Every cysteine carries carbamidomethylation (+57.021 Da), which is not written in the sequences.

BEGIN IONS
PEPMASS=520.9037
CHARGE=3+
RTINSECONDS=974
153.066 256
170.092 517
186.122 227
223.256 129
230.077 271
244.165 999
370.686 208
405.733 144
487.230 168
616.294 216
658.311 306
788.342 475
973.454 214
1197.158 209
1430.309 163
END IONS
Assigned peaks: {"244.165": "y2", "616.294": "y5", "788.342": "y7", "973.454": "y9", "487.230": "y9^2", "658.311": "y12^2", "186.122": "int(GK)", "230.077": "int(DN)"}
Best candidate: NMDNIGKGDNEEPK
P(correct): 0.90
Modified residues: none
Chemical formula: C62H101N19O26S
Calculated mass: 1559.6886 Da
Precursor error: +0.4 ppm
Matched intensity: 64%
Cleavages seen: 5 of 13
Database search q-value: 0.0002

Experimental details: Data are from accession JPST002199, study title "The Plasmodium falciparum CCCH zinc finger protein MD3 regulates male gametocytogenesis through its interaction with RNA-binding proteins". Sample details: organism: Plasmodium falciparum. The digest was prepared with trypsin. Fragment ions were generated by HCD.